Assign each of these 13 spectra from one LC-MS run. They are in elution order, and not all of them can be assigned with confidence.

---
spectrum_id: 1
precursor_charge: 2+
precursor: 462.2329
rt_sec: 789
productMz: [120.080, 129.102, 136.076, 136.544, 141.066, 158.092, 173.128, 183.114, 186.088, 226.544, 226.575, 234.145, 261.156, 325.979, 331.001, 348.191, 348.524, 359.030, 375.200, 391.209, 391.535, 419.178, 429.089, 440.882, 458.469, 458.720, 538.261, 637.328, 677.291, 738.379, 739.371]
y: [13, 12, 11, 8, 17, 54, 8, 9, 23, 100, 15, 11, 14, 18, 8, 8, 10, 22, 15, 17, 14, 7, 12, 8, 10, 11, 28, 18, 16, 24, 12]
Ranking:
* NATVYNNK [confident, 99%]
Peak labels:
ion	m/z
y1-H2O	129.102
imm. Y	136.076
a2	158.092
b2	186.088
y2	261.156
y3	375.200
y4	538.261
y5	637.328
y6	738.379

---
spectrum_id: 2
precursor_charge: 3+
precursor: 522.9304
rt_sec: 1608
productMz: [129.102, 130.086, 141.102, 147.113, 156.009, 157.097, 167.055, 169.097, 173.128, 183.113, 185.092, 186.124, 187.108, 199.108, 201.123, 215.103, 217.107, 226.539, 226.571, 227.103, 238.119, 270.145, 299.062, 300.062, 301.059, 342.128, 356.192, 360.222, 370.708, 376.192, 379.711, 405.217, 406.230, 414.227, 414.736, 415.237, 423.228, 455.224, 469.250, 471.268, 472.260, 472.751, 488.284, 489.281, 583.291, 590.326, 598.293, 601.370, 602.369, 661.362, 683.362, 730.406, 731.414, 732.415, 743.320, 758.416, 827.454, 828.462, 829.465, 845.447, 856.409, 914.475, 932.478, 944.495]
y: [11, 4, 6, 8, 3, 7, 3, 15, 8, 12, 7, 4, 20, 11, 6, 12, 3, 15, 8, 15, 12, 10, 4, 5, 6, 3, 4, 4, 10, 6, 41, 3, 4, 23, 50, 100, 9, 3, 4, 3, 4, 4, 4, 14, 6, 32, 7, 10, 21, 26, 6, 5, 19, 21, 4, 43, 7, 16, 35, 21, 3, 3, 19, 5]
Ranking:
* DTGKPEDLIEANHK [probable, 90%]
Peak labels:
ion	m/z
y1-H2O	129.102
y1-NH3	130.086
y1	147.113
y6^2	356.192
y4	469.250
y10^2	583.291
y5	598.293
b7	743.320
b8	856.409
Looks chimeric with: LSSPATLNSR (2+), giving b2 201.123, y3 376.192, y5 590.326, y6 661.362, y7 758.416, y8 845.447, y9 932.478

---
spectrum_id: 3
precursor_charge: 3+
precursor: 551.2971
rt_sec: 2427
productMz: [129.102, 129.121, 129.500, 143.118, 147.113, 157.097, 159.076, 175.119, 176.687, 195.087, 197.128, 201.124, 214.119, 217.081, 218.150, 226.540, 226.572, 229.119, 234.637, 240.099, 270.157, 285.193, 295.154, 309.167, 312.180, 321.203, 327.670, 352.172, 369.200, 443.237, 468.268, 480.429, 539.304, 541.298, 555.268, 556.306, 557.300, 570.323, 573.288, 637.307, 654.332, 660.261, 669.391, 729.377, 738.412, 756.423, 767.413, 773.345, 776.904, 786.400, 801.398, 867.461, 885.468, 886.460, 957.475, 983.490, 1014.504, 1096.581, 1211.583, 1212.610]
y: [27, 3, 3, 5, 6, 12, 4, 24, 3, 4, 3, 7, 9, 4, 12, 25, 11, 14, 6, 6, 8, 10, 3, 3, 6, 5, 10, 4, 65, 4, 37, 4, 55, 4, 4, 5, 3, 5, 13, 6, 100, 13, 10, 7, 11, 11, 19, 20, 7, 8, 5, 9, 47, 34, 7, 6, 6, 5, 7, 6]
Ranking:
* VGGVKDLSEIDAVGHR [confident, 99%]
Peak labels:
ion	m/z
a2	129.102
b2	157.097
y1	175.119
internal GH	195.087
internal LS	201.124
b3	214.119
internal SE	217.081
internal DL	229.119
y4^2	234.637
y5^2	270.157
internal GVK	285.193
y2-NH3	295.154
y2	312.180
y6^2	327.670
y3-NH3	352.172
y3	369.200
b9^2	443.237
y4	468.268
y5	539.304
b6	556.306
b11^2	557.300
y6-NH3	637.307
y6	654.332
b7	669.391
b8-H2O	738.412
b8	756.423
y7	767.413
y15^2	776.904
b9-H2O	867.461
b9	885.468
y9	983.490
y10	1096.581

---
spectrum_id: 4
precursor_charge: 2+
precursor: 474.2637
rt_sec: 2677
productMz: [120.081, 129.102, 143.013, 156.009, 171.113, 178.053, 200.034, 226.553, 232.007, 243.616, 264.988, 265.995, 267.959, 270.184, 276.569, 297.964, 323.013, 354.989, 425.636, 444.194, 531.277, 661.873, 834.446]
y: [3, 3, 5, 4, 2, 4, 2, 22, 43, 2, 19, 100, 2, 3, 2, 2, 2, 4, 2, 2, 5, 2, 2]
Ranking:
* LGVFPSEAK [probable, 90%]
Peak labels:
ion	m/z
imm. F	120.081
y1-H2O	129.102
b2	171.113
b3	270.184
y5	531.277
y8	834.446

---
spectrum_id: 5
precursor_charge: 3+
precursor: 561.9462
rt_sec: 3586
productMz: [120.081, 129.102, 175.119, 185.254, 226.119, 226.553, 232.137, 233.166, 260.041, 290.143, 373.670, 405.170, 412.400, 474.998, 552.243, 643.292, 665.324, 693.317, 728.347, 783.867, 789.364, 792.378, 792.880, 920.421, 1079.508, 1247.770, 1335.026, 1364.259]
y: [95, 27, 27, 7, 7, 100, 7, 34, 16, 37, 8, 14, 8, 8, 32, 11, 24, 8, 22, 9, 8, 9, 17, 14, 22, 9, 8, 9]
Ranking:
* FLSEKGEEVLFDDR [confident, 99%]
Peak labels:
ion	m/z
imm. F	120.081
y1	175.119
a2	233.166
y2	290.143
y3	405.170
y4	552.243
y5	665.324
b8	920.421
y9	1079.508

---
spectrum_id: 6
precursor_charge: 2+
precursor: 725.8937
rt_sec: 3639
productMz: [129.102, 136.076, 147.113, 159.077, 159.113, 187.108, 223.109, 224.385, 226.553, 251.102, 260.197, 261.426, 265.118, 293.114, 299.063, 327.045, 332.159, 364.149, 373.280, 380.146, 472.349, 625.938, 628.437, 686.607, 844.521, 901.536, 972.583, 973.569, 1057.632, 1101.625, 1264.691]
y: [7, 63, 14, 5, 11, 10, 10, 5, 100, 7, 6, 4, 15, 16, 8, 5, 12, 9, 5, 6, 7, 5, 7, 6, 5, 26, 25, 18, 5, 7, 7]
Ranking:
* VSYEAGSEGVVLLK [confident, 99%]
Peak labels:
ion	m/z
y1-H2O	129.102
imm. Y	136.076
y1	147.113
a2	159.113
b2	187.108
internal SY-CO	223.109
internal SY	251.102
y2	260.197
internal YE-CO	265.118
internal YE	293.114
b3-H2O	332.159
internal YEA	364.149
y3	373.280
internal SYE	380.146
y4	472.349
y6	628.437
y8	844.521
y9	901.536
y10	972.583
y11	1101.625
y12	1264.691

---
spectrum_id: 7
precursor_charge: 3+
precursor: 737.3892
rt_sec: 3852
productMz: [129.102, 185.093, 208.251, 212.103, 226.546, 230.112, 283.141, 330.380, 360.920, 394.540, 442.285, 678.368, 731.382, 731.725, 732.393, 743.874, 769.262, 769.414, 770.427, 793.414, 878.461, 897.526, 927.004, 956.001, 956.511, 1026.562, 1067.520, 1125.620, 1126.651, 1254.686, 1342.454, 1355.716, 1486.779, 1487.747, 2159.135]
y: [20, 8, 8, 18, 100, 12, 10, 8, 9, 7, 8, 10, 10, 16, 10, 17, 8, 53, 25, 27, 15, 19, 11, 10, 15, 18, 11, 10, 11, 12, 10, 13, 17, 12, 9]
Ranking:
* QTAGPGLVMTEVEKPTELGPR [confident, 99%]
Peak labels:
ion	m/z
b2-H2O	212.103
b2	230.112
b3-H2O	283.141
y4	442.285
y12^2	678.368
prec-H2O^3	731.382
prec-NH3^3	731.725
y13^2	743.874
y7	769.414
y14^2	793.414
y16^2	878.461
y8	897.526
y17^2	927.004
y9	1026.562
b11-H2O	1067.520
y10	1125.620
y11	1254.686
y12	1355.716
y13	1486.779

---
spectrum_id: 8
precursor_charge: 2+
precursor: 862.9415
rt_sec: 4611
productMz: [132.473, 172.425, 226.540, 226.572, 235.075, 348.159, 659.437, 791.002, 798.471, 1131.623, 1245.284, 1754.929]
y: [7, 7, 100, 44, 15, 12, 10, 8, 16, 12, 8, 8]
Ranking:
* SM(+15.99)LM(+15.99)VAALNLGGMGVTK [possible, 55%]
Peak labels:
ion	m/z
b2	235.075
b3	348.159
y12	1131.623

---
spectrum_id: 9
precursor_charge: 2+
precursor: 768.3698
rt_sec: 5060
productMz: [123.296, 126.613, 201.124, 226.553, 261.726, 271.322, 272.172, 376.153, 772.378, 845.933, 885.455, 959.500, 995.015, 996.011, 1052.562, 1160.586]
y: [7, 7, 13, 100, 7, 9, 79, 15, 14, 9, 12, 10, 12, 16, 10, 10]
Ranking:
* DIM(+15.99)FQIWQADPR [probable, 90%]
Peak labels:
ion	m/z
a2	201.124
y2	272.172
b3	376.153
y6	772.378
y7	885.455
y9	1160.586

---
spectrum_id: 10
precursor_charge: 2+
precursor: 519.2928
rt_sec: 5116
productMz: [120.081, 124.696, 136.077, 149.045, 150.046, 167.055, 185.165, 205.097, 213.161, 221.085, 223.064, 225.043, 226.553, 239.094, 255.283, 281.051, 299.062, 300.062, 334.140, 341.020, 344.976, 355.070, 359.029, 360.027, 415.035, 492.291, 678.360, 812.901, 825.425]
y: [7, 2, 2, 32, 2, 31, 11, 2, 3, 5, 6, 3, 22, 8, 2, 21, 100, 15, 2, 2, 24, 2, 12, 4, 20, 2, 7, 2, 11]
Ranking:
* LVFGELFGR [probable, 90%]
Peak labels:
ion	m/z
imm. F	120.081
a2	185.165
b2	213.161
y4	492.291
y6	678.360
y7	825.425

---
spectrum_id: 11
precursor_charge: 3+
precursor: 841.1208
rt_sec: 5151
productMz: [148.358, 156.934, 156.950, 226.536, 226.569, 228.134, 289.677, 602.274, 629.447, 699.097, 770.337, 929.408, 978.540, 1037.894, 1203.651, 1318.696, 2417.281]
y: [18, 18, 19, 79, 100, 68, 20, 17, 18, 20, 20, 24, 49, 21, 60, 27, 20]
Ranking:
* LNLDADVVIIHDPQPAYVPLYR [possible, 60%]
Peak labels:
ion	m/z
b2	228.134
y8	978.540
b11	1203.651
b12	1318.696

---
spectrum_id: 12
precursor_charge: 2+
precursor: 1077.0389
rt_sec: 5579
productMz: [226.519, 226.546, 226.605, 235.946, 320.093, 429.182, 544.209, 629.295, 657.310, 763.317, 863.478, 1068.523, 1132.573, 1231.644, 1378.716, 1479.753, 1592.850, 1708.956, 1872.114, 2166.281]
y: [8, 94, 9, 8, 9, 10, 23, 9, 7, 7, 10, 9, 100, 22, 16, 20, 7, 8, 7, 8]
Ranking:
* QLGM(+15.99)DITFVPGDFNTLVNR [probable, 90%]
Peak labels:
ion	m/z
internal GM(+15.99)D	320.093
b4-NH3	429.182
b5-NH3	544.209
y7	863.478
prec-NH3^2	1068.523
y10	1132.573
y11	1231.644
y12	1378.716
y13	1479.753
y14	1592.850

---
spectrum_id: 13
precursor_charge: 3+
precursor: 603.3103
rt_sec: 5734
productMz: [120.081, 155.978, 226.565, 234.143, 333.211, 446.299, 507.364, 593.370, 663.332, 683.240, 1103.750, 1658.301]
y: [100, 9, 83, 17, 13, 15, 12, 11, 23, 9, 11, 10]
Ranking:
* KYEELFEEFFIVSK [probable, 90%]
Peak labels:
ion	m/z
imm. F	120.081
y2	234.143
y3	333.211
y4	446.299
y5	593.370
b5	663.332

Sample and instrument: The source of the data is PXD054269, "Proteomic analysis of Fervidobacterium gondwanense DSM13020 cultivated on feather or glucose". In terms of species, the sample is from Fervidobacterium gondwanense DSM 13020. Conditions of this sample: strain: DSM 13020; genome: CP126501. Protease: trypsin. Instrument for these spectra: Orbitrap Exploris 480.